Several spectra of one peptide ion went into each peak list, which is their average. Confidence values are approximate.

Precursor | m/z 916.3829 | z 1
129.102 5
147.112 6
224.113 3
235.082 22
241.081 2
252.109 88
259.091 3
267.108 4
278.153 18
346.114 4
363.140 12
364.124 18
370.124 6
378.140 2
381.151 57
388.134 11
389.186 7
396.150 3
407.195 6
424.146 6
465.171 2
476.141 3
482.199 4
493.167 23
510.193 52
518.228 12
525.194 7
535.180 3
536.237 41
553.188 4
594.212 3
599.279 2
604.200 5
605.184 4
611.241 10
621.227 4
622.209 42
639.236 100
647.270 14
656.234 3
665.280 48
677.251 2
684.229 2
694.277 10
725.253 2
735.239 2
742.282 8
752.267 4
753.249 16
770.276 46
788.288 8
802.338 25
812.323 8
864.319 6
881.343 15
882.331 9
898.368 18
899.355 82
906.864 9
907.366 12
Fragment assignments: [(147.112, "y(1) +K"), (278.153, "y(2) +M"), (407.195, "y(3) +E"), (536.237, "y(4) +E"), (665.280, "y(5) +E"), (802.338, "y(6) +H"), (252.109, "b(2) +NH"), (381.151, "b(3) +E"), (510.193, "b(4) +E"), (639.236, "b(5) +E"), (770.276, "b(6) +M"), (129.102, "y(1)-H2O"), (389.186, "y(3)-H2O"), (518.228, "y(4)-H2O"), (647.270, "y(5)-H2O"), (493.167, "b(4)-NH3"), (621.227, "b(5)-H2O"), (622.209, "b(5)-NH3"), (752.267, "b(6)-H2O"), (753.249, "b(6)-NH3"), (224.113, "a(2)"), (482.199, "a(4)"), (611.241, "a(5)"), (742.282, "a(6)"), (898.368, "parent-H2O"), (899.355, "parent-NH3"), (241.081, "EE-H2O internal"), (259.091, "EE internal"), (267.108, "HE internal"), (370.124, "EEE-H2O internal"), (378.140, "HEE-H2O internal"), (388.134, "EEE internal"), (396.150, "HEE internal"), (525.194, "HEEE internal")]
Sequences that fit:
1. NHEEEMK, 99%
PTMs: none | Cleavages seen: 6 of 6

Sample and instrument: Biological source: Homo sapiens. Note that fragmentation was by HCD.